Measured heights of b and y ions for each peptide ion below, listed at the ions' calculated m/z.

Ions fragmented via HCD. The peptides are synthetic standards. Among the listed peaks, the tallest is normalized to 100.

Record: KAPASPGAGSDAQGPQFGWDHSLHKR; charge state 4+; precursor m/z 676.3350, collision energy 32
| 175.1190 | 16 | y1
| 200.1394 | 10 | b2
| 297.1921 | 1 | b3
| 303.2139 | 6 | y2
| 305.1714 | 3 | b7^2
| 340.6899 | 4 | b8^2
| 360.1895 | 2 | y8^3
| 368.2292 | 5 | b4
| 369.2007 | 4 | b9^2
| 389.2275 | 5 | y6^2
| 412.7167 | 3 | b10^2
| 440.2728 | 7 | y3
| 446.7410 | 1 | y7^2
| 455.2613 | 16 | b5
| 470.2302 | 7 | b11^2
| 503.2566 | 15 | y12^3
| 505.7487 | 8 | b12^2
| 522.2638 | 5 | y13^3
| 539.7807 | 2 | y8^2
| 553.3569 | 4 | y4
| 564.9500 | 1 | y14^3
| 568.2914 | 15 | y9^2
| 569.7780 | 2 | b13^2
| 598.2888 | 5 | b14^2
| 609.3355 | 17 | b7
| 640.3889 | 7 | y5
| 641.8256 | 26 | y10^2
| 680.3726 | 16 | b8
| 705.8549 | 6 | y11^2
| 737.3940 | 14 | b9
| 750.0262 | 4 | y21^3
| 754.3813 | 49 | y12^2
| 777.4478 | 20 | y6
| 782.8920 | 100 | y13^2
| 824.4261 | 6 | b10
| 843.4070 | 1 | b25^3
| 846.9213 | 15 | y14^2
| 882.4399 | 16 | y15^2
| 892.4748 | 8 | y7
| 939.4531 | 19 | b11
| 939.9534 | 10 | y16^2
| 963.4424 | 2 | b20^2
| 983.4694 | 3 | y17^2
| 1010.4902 | 10 | b12
| 1011.9801 | 6 | y18^2
| 1076.0094 | 2 | y20^2
| 1078.5541 | 3 | y8
| 1135.5756 | 11 | y9
| 1138.5487 | 4 | b13
| 1195.5702 | 3 | b14
| 1282.6439 | 6 | y10

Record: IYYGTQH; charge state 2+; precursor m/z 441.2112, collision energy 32
| 156.0768 | 100 | y1
| 277.1547 | 13 | b2
| 284.1353 | 11 | y2
| 385.1830 | 13 | y3
| 442.2045 | 40 | y4
| 605.2678 | 75 | y5
| 768.3311 | 28 | y6

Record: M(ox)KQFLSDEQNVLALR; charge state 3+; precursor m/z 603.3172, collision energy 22
| 175.1190 | 14 | y1
| 276.1376 | 8 | b2
| 288.2030 | 11 | y2
| 332.6780 | 4 | b5^2
| 343.2214 | 4 | y6^2
| 359.2401 | 36 | y3
| 376.1940 | 4 | b6^2
| 404.1962 | 4 | b3
| 407.2507 | 8 | y7^2
| 433.7075 | 14 | b7^2
| 471.7720 | 5 | y8^2
| 472.3242 | 100 | y4
| 498.2288 | 17 | b8^2
| 551.2646 | 16 | b4
| 562.2581 | 15 | b9^2
| 571.3926 | 29 | y5
| 572.8015 | 9 | y10^2
| 619.2795 | 42 | b10^2
| 664.3487 | 22 | b5
| 668.8137 | 39 | b11^2
| 685.4355 | 51 | y6
| 725.3558 | 5 | b12^2
| 751.3807 | 13 | b6
| 766.9070 | 3 | y13^2
| 813.4941 | 17 | y7
| 817.4163 | 3 | b14^2
| 866.4077 | 10 | b7
| 995.4503 | 11 | b8
| 1057.5636 | 4 | y9
| 1144.5957 | 8 | y10

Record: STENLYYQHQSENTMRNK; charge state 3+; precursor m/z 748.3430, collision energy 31
| 189.0870 | 26 | b2
| 261.1557 | 2 | y2
| 318.1296 | 3 | b3
| 417.2568 | 2 | y3
| 432.1725 | 13 | b4
| 545.2566 | 13 | b5
| 548.2973 | 2 | y4
| 554.2642 | 4 | y9^2
| 622.7936 | 31 | y10^2
| 649.3450 | 3 | y5
| 686.8229 | 8 | y11^2
| 763.3879 | 13 | y6
| 768.3546 | 59 | y12^2
| 849.8863 | 100 | y13^2
| 892.4305 | 9 | y7
| 906.4283 | 34 | y14^2
| 963.4498 | 46 | y15^2
| 979.4626 | 23 | y8
| 1027.9711 | 38 | y16^2
| 1107.5211 | 20 | y9
| 1244.5801 | 16 | y10

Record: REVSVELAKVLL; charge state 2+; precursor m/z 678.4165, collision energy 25
| 245.1860 | 4 | y2
| 344.2544 | 2 | y3
| 407.2269 | 2 | b7^2
| 442.7455 | 2 | b8^2
| 472.3493 | 3 | y4
| 506.7929 | 8 | b9^2
| 543.3865 | 1 | y5
| 556.3271 | 100 | b10^2
| 571.3198 | 4 | b5
| 612.8691 | 66 | b11^2
| 700.3624 | 8 | b6
| 813.4465 | 13 | b7
| 884.4836 | 30 | b8
| 1012.5786 | 12 | b9
| 1111.6470 | 2 | b10

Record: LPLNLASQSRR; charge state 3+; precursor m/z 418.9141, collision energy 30
| 175.1190 | 10 | y1
| 211.1441 | 12 | b2
| 317.1750 | 2 | y5^2
| 352.6935 | 8 | y6^2
| 409.2356 | 13 | y7^2
| 438.2711 | 2 | b4
| 466.2570 | 86 | y8^2
| 522.7991 | 100 | y9^2
| 571.3254 | 83 | y10^2
| 633.3427 | 2 | y5
| 704.3798 | 2 | y6